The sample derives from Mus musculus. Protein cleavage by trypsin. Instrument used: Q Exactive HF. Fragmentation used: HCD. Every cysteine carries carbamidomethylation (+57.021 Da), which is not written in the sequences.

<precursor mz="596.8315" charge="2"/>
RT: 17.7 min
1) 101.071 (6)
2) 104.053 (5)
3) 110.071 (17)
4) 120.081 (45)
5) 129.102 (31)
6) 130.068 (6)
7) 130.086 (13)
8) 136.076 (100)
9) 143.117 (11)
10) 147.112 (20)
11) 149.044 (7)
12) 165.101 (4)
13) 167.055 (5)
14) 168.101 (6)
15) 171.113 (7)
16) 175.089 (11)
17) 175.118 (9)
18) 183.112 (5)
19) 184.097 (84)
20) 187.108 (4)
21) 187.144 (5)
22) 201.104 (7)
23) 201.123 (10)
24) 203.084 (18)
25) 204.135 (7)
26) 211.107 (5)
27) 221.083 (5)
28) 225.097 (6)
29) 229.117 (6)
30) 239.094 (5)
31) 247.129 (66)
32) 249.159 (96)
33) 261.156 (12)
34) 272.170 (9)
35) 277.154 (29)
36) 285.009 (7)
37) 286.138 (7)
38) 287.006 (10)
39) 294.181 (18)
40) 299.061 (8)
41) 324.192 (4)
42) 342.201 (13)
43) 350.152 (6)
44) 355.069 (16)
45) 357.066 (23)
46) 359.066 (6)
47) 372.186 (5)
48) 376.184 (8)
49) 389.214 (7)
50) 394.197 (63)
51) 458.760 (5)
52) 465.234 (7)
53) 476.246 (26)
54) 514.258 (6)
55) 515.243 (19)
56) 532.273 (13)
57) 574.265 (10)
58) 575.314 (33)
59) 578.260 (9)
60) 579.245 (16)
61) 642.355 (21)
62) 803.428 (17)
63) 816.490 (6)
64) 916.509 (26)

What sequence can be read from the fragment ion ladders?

Precursor at m/z 596.8315 and 2+, hence neutral mass 1191.648 Da.

y series, read from the C-terminus, beginning at water plus a proton (19.018):
y1 147.112: +128.094 = K
y2 204.135: +57.023 = G
y3 261.156: +57.021 = G
y4 389.214: +128.058 = Q
y5 476.246: +87.032 = S
y6 575.314: +99.068 = V
y ion 803.428: +228.114 = possibly D + L/I, or E + V (order not shown)
y ion 916.509: +113.081 = L/I
Whole peptide (MH+) minus the last y ion: 276.15 = possibly L/I + Y (order not shown)

Together the steps give [276.15]L[228.114]VSQGGK, with each open stretch written as its mass. Read L as L or I.

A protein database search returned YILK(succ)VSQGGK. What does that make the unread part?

276.15 Da is YI, whose residues add up to 276.147.
228.114 Da is K(succ), whose residues add up to 228.111.
Peptide mass: 1191.650 Da (calculated).

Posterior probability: 99%
Fragment ions: 136.076 immonium Y, 249.159 a2, 575.314 y6, 129.102 y1-H2O, 277.154 b2, 476.246 y5, 916.509 y8, 147.112 y1, 803.428 y7, 130.086 y1-NH3, 261.156 y3, 204.135 y2, 389.214 y4, 101.071 immonium Q, 458.760 y8²⁺, 372.186 y4-NH3, 187.108 y2-NH3